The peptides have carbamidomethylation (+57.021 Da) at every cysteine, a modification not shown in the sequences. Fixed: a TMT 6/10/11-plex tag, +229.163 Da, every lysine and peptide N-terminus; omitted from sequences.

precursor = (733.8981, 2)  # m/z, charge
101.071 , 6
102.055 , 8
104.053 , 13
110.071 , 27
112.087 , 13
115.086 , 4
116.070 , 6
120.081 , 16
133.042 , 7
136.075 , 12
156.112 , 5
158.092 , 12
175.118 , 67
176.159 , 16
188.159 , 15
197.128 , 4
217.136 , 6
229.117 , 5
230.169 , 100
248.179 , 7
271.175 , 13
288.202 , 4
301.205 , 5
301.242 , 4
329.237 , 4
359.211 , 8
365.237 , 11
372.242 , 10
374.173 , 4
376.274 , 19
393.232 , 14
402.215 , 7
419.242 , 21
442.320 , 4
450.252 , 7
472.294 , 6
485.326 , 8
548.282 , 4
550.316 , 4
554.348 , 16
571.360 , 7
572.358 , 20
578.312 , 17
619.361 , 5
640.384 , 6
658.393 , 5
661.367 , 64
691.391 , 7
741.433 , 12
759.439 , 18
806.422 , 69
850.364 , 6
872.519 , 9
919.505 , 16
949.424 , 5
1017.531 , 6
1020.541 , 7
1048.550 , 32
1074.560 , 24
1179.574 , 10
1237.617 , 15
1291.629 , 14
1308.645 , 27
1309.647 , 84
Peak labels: 102.055 -> imm(E), 104.053 -> imm(M), 112.087 -> imm(R-NH3), 136.075 -> imm(Y), 158.092 -> y1-NH3, 175.118 -> y1, 229.117 -> internal LD, 230.169 -> tag ion, 271.175 -> y2-NH3, 288.202 -> y2, 365.237 -> a1, 374.173 -> internal LEM, 393.232 -> b1, 402.215 -> y3-NH3, 419.242 -> y3, 450.252 -> b2, 548.282 -> y4, 550.316 -> a4, 578.312 -> b4, 661.367 -> y5, 691.391 -> b5, 806.422 -> b6, 919.505 -> b7, 1017.531 -> y9, 1048.550 -> b8, 1074.560 -> y10
Plausible peptides: {"YGGALDLEMLR": 0.99}
PTMs: only the fixed ones
Formula: C62[13C]4H108N15[15N]O19S
Precursor mass error: +1.0 ppm
Share of listed intensity explained: 55%
Bonds covered: 9 of 10
Protein: Uncharacterized protein (NEMVEDRAFT_v1g210463, A7SD77)
Residues the ladder does not order: G3-A4

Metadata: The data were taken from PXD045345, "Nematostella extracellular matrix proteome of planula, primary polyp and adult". The biological source of the sample is Nematostella vectensis. Sample details: material: decellularized mesoglea (extracellular matrix). The proteins were cleaved with trypsin. Instrument for these spectra: Q Exactive.